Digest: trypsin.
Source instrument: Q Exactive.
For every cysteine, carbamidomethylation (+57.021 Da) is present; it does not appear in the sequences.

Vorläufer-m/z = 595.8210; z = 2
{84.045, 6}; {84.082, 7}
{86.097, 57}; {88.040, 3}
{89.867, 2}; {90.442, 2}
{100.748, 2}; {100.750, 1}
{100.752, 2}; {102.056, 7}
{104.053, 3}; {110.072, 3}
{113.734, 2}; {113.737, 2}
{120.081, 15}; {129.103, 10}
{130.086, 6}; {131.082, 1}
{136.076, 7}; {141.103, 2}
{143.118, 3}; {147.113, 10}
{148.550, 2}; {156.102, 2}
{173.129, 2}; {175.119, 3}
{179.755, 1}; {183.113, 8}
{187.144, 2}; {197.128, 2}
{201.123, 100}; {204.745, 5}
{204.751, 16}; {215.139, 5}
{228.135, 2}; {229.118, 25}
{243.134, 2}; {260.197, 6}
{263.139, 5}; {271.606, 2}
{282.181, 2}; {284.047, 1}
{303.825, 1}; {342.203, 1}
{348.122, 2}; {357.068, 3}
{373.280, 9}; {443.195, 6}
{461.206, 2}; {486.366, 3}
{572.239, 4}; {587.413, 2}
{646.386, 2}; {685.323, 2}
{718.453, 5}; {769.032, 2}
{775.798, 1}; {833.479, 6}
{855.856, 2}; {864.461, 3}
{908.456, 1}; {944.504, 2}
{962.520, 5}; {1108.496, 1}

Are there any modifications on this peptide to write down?
No, there is none to report.

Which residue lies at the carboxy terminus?
Lysine, symbol K.

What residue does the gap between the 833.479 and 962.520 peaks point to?
The observed gap, 129.041, agrees with the residue mass of glutamate (E), 129.043.

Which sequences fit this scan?
1. DLEDMTILLK: 0.99

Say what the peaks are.
84.045 immonium E-H2O | 84.082 immonium K-NH3 | 86.097 immonium L/I | 88.040 a(1) | 102.056 immonium E | 104.053 immonium M | 129.103 y(1)-H2O | 130.086 y(1)-NH3 | 147.113 y(1) | 187.144 int. TI-CO | 197.128 int. TI-H2O | 201.123 a(2) | 215.139 int. TI | 229.118 b(2) | 243.134 int. LE | 260.197 y(2) | 348.122 int. DMT | 373.280 y(3) | 461.206 int. DMTI | 486.366 y(4) | 587.413 y(5) | 718.453 y(6) | 833.479 y(7) | 944.504 y(8)-H2O | 962.520 y(8)

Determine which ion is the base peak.
The peak at m/z 201.123 belongs to a(2), i.e. the first 2 residues (DL), charge 1+, minus CO.

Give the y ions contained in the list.
y1, y2, y3, y4, y5, y6, y7 and y8.

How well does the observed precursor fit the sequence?
m/z (calc) = 595.8205; error = +0.9 ppm.

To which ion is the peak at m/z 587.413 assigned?
m/z 587.413 is labelled y(5), which refers to the last 5 residues (TILLK), charge 1+.